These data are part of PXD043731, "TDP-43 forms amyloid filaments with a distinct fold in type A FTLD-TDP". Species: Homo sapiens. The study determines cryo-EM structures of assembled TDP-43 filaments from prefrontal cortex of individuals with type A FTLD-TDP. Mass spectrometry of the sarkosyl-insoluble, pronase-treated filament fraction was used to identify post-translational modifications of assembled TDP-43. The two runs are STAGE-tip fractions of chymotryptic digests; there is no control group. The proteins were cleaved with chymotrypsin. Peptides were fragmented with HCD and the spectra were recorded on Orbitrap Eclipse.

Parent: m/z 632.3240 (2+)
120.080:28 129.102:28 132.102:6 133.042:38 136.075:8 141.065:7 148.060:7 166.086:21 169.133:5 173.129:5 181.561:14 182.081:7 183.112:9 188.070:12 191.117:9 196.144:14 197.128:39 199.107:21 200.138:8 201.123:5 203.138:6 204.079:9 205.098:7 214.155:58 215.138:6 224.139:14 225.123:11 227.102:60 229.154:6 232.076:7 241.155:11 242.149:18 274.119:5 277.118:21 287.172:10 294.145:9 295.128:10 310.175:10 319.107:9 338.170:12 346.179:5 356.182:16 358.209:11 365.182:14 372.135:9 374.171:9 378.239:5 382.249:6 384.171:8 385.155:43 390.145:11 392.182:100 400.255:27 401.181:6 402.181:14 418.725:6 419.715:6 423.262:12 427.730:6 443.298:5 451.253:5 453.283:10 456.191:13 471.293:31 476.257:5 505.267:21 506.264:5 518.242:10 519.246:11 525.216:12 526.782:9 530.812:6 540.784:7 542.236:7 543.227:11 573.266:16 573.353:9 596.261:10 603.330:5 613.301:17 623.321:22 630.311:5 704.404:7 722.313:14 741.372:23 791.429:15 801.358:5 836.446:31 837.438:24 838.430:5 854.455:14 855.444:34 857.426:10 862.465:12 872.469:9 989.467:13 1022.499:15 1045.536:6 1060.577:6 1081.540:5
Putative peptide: QLC[Carbamidomethyl]ASAKLPEF
ID confidence: confident, 99%
Also possible: -
PTMs: carbamidomethylation on C3
Molecular formula: C56H90N14O17S
Monoisotopic mass: 1262.6329 Da
Explained intensity: 56%
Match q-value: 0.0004
From protein: Unconventional myosin-Va (MYO5A, Q9Y4I1)
Identified fragments:
166.086 y1+
295.128 y2+
392.182 y3+
505.267 y4+
704.404 y6+
791.429 y7+
862.465 y8+
1022.499 y9+
242.149 b2+
402.181 b3+
872.469 b8+
277.118 y2-H2O+
374.171 y3-H2O+
224.139 b2-H2O+
225.123 b2-NH3+
384.171 b3-H2O+
385.155 b3-NH3+
456.191 b4-NH3+
542.236 b5-H2O+
543.227 b5-NH3+
741.372 b7-H2O+
854.455 b8-H2O+
855.444 b8-NH3+
427.730 b8-H2O++
476.257 b9-H2O++
1081.540 b10-NH3+
540.784 b10-H2O++
214.155 a2+
623.321 p-H2O++
199.107 int(PE-CO)
200.138 int(AK)
204.079 int(C[Carbamidomethyl]A-CO)
227.102 int(PE)
232.076 int(C[Carbamidomethyl]A)
287.172 int(SAK)
319.107 int(C[Carbamidomethyl]AS)
358.209 int(ASAK)
390.145 int(C[Carbamidomethyl]ASA)
400.255 int(SAKL)
120.080 imm. F
133.042 imm. C(cam)